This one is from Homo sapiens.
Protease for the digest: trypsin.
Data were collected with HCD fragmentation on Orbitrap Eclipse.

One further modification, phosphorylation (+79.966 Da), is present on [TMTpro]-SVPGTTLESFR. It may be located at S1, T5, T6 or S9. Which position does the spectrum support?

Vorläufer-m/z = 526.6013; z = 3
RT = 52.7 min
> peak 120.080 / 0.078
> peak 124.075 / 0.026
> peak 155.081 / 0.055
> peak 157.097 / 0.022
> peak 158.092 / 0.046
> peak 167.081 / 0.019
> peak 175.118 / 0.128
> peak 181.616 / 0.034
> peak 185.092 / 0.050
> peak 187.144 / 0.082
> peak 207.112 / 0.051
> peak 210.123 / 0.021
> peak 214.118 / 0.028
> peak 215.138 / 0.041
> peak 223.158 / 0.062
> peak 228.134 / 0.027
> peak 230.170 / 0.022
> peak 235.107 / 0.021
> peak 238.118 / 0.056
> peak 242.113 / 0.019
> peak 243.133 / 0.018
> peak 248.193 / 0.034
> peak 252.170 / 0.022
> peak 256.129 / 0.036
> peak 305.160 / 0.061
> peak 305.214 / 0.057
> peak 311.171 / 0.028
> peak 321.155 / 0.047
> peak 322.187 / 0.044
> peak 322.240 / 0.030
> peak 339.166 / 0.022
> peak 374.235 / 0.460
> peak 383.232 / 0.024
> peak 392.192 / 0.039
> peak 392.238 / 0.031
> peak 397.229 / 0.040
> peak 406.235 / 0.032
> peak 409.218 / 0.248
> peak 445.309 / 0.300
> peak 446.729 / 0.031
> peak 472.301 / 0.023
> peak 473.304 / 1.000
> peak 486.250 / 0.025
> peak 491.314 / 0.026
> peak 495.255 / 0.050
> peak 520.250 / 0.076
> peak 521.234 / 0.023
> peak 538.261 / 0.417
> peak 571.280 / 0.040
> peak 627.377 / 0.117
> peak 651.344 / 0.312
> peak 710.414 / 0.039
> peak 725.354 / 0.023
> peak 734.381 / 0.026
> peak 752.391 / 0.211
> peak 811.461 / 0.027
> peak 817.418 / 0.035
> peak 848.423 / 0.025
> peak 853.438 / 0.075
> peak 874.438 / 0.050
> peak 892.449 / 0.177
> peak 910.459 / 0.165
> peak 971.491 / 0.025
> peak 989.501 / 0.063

A fit to b2 at 571.280, y7 at 853.438 and y8 at 910.459 is obtained with S1 and not with T5. The ions y6 at 752.391, y7 at 853.438 and y8 at 910.459 fit S1 and not T6. It is S1, and not S9, that fits y3 at 409.218, y4 at 538.261 and y5 at 651.344. site: S1 | peptide: [TMTpro]-S[Phospho]VPGTTLESFR.

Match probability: 99%
Interpreted peaks:
120.080,immonium F
155.081,int PG
158.092,y1-NH3
175.118,y1
187.144,int TL-CO
207.112,int SF-CO
215.138,int TL
235.107,int SF
238.118,int PGT-H2O
243.133,int LE
256.129,int PGT
305.160,y2-NH3
305.214,whole tag
322.187,y2
392.192,y3-NH3
409.218,y3
446.729,y8-H2O++
473.304,b2-H3PO4
495.255,y9-H2O++
520.250,y4-H2O
521.234,y4-NH3
538.261,y4
571.280,b2
627.377,b4-H3PO4
651.344,y5
725.354,b4
734.381,y6-H2O
752.391,y6
853.438,y7
892.449,y8-H2O
910.459,y8
989.501,y9-H2O